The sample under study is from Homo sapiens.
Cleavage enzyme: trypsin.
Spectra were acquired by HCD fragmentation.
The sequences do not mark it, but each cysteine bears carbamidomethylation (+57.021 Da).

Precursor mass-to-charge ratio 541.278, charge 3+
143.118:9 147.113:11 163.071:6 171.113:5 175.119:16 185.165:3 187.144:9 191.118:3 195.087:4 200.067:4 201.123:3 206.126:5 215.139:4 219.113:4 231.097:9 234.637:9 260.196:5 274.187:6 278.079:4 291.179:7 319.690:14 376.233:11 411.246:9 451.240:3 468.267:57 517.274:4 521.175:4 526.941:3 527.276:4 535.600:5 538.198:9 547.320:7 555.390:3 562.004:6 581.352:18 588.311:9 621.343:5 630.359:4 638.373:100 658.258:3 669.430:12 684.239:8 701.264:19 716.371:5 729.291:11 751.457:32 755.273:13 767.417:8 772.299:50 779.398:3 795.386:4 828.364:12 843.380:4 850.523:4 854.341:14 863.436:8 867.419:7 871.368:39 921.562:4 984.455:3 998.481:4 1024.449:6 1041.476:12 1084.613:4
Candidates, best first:
- [+43.0058]-NQDHYAVLGLGHVR, 0.99
Molecular formula: C70H108N24O21 | Calculated mass: 1620.8121 Da | Backbone bonds with an ion: 10 of 13 | Protein: DnaJ homolog subfamily C member 2 (DNAJC2, Q99543) | Protein positions: 86-99 | Observed mass: 1620.812 Da | Residues whose order the peaks leave open: N1-H4
Matched peaks:
143.118 9 internal AV-CO
147.113 11 ?
163.071 6 ?
171.113 5 internal AV
175.119 16 y1
185.165 3 ?
187.144 9 ?
191.118 3 ?
195.087 4 internal GH
200.067 4 ?
201.123 3 ?
206.126 5 y3^2+
215.139 4 ?
219.113 4 ?
231.097 9 ?
234.637 9 y4^2+
260.196 5 ?
274.187 6 y2
278.079 4 ?
291.179 7 y5^2+
319.690 14 y6^2+
376.233 11 y7^2+
411.246 9 y3
451.240 3 y4-NH3
468.267 57 y4
517.274 4 ?
521.175 4 b4-NH3
526.941 3 ?
527.276 4 ?
535.600 5 precursor-NH3^3+
538.198 9 b4
547.320 7 ?
555.390 3 ?
562.004 6 ?
581.352 18 y5
588.311 9 ?
621.343 5 y6-NH3
630.359 4 ?
638.373 100 y6
658.258 3 ?
669.430 12 ?
684.239 8 b5-NH3
701.264 19 b5
716.371 5 ?
729.291 11 ?
751.457 32 y7
755.273 13 b6-NH3
767.417 8 ?
772.299 50 b6
779.398 3 ?
795.386 4 ?
828.364 12 ?
843.380 4 ?
850.523 4 y8
854.341 14 b7-NH3
863.436 8 ?
867.419 7 ?
871.368 39 b7
921.562 4 y9
984.455 3 b8
998.481 4 ?
1024.449 6 b9-NH3
1041.476 12 b9
1084.613 4 ?